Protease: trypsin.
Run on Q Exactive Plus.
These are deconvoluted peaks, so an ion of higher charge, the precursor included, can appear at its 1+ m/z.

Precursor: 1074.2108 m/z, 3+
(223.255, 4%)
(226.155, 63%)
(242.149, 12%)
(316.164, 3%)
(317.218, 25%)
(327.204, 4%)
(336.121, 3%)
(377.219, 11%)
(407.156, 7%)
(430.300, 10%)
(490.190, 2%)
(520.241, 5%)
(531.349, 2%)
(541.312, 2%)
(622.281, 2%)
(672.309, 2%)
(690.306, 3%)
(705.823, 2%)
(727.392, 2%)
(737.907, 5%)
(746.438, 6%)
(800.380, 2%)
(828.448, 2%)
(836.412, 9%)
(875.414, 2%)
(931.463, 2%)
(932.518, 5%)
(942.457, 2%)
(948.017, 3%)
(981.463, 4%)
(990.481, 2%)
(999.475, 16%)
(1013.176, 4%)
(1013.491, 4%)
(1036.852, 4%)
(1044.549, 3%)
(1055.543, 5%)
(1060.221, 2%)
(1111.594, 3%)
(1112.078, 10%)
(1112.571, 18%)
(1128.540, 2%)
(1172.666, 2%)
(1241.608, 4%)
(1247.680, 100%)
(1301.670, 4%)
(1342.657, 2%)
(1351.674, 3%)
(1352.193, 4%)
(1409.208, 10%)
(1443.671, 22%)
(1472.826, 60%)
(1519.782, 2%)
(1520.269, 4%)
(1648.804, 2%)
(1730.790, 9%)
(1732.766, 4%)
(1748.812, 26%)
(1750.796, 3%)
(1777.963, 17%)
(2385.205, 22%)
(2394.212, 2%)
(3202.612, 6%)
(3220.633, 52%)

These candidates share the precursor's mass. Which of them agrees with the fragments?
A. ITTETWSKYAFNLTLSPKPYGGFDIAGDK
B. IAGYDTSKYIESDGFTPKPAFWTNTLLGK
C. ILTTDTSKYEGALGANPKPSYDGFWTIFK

IAGYDTSKYIESDGFTPKPAFWTNTLLGK, option B. Series b and y, matched ions: 0 for A, 18 for B and 1 for C.

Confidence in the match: firm
Labelled peaks: 317.22 y_3; 430.30 y_4; 531.35 y_5; 746.44 y_7; 932.52 y_8; 1247.68 y_11; 1472.83 y_13; 1777.96 y_16; 1111.59 y_20++; 2385.21 y_21; 242.15 b_3; 520.24 b_5; 836.41 b_8; 999.48 b_9; 1112.57 b_10; 1241.61 b_11; 1443.67 b_13; 1748.81 b_16; 690.31 b_7-H2O; 981.46 b_9-H2O; 1730.79 b_16-H2O; 3220.63 precursor; 226.16 internal-PK; 316.16 internal-PAF; 327.20 internal-TPK; 336.12 internal-GYD; 407.16 internal-AGYD; 541.31 internal-PKPAF; 727.39 internal-PKPAFW